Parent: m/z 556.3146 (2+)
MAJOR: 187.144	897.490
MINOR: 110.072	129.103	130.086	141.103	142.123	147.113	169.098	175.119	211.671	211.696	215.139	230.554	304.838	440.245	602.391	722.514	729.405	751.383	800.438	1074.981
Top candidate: LTPAGSRNPAK
Certainty: 99%
Other contenders: none
Elemental formula: C47H82N16O15
Intensity explained: 76%
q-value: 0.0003
Precursor neutral mass: 1110.615 Da
Marked peaks:
y1+: 147.113
y7+: 729.405
y8+: 800.438
y9+: 897.490
b2+: 215.139
y1-H2O+: 129.103
y1-NH3+: 130.086
a2+: 187.144
internal PA-CO: 141.103
internal PA: 169.098

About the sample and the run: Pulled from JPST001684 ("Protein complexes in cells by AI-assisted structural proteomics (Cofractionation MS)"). Species sampled: Bacillus subtilis subsp. subtilis str. 168. Experimental condition: strain: 168. Proteolytic enzyme: trypsin. Acquisition instrument: Q Exactive.